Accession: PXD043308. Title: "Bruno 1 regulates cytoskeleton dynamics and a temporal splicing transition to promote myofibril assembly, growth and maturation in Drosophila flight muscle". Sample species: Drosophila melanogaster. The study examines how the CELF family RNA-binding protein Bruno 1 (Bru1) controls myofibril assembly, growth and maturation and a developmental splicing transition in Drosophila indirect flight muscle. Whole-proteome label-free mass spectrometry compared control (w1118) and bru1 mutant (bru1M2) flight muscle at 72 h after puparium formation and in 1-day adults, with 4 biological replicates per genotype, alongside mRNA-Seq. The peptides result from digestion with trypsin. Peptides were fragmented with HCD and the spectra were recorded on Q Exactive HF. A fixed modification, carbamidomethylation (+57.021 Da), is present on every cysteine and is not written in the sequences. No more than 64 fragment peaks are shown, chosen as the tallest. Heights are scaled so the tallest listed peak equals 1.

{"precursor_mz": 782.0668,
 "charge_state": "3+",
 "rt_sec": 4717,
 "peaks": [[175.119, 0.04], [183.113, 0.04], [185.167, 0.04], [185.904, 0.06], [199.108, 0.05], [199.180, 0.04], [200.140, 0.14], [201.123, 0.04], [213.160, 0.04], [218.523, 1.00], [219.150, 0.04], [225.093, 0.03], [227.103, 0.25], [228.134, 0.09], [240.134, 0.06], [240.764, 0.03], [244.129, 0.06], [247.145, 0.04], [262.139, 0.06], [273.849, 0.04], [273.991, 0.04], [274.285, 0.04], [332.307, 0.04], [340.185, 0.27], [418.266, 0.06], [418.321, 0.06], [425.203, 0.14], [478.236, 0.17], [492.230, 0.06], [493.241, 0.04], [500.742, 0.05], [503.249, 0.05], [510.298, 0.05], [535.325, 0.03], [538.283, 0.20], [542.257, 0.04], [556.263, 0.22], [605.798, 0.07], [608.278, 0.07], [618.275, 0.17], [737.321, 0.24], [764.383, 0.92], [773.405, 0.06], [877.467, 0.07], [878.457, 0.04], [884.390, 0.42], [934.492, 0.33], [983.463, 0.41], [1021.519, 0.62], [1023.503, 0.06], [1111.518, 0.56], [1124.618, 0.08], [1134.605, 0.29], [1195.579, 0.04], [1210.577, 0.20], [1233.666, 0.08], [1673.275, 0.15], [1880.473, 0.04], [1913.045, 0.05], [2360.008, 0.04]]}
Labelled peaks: 262.139 -> y2, 425.203 -> y3, 538.283 -> y4, 764.383 -> y6, 877.467 -> y7, 934.492 -> y8, 1021.519 -> y9, 1134.605 -> y10, 1233.666 -> y11, 608.278 -> b6, 737.321 -> b7, 884.390 -> b8, 983.463 -> b9, 492.230 -> b9^2, 1111.518 -> b10, 556.263 -> b10^2, 1210.577 -> b11, 605.798 -> b11^2, 244.129 -> y2-H2O, 183.113 -> int LS-H2O, 185.167 -> int VL-CO, 199.108 -> int PE-CO, 200.140 -> int NL-CO, 201.123 -> int LS, 213.160 -> int VL, 219.150 -> int FV-CO, 227.103 -> int PE, 228.134 -> int NL, 247.145 -> int FV, 340.185 -> int LPE, 503.249 -> int PELY, 618.275 -> int PELYD
Suggested sequence: GDNLHAEFVQVLSGLPELYDK (very high, 99%)
Modified residues: none | Calculated monoisotopic mass: 2343.1747 Da | Precursor mass error: +1.7 ppm | Intensity explained: 72% | Protein match: CDK5RAP3 protein homolog (CG30291, Q95SK3) | Neutral mass: 2343.179 Da